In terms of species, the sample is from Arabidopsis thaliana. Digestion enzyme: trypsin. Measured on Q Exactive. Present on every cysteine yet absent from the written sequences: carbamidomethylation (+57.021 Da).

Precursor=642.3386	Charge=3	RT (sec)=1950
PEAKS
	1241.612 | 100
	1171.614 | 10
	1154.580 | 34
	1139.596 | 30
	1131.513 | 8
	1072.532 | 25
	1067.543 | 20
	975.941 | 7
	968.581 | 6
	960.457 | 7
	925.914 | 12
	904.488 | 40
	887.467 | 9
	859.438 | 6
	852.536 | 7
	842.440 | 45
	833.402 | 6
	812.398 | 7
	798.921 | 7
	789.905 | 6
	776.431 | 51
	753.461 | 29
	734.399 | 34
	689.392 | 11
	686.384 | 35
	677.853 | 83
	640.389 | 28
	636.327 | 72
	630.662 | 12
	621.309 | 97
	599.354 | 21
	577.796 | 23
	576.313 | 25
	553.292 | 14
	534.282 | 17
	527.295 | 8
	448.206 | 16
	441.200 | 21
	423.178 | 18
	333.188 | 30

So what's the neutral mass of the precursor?
Neutral mass = 3 × (m/z − 1.00728) = 1923.994 Da.

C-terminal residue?
R = arginine.

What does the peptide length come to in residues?
It contains 17 residues.

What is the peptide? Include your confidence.
QLSELISSYQSLKDTGR, probability 99%

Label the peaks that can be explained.
y3 = 333.188, b4-NH3 = 441.200, y9 2+ = 534.282, b5-H2O = 553.292, y5 = 576.313, y10 2+ = 577.796, y11 2+ = 621.309, p-H2O 3+ = 636.327, y12 2+ = 677.853, y6 = 689.392, y13 2+ = 734.399, y7 = 776.431, y14-H2O 2+ = 789.905, y14 2+ = 798.921, y15 2+ = 842.440, y8-NH3 = 887.467, y8 = 904.488, y9 = 1067.543, y10 = 1154.580, y11 = 1241.612

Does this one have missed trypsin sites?
1 left uncut: after K13.

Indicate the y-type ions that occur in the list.
y3, y5, y6, y7, y8, y9, y10, y11, y12, y13, y14 and y15.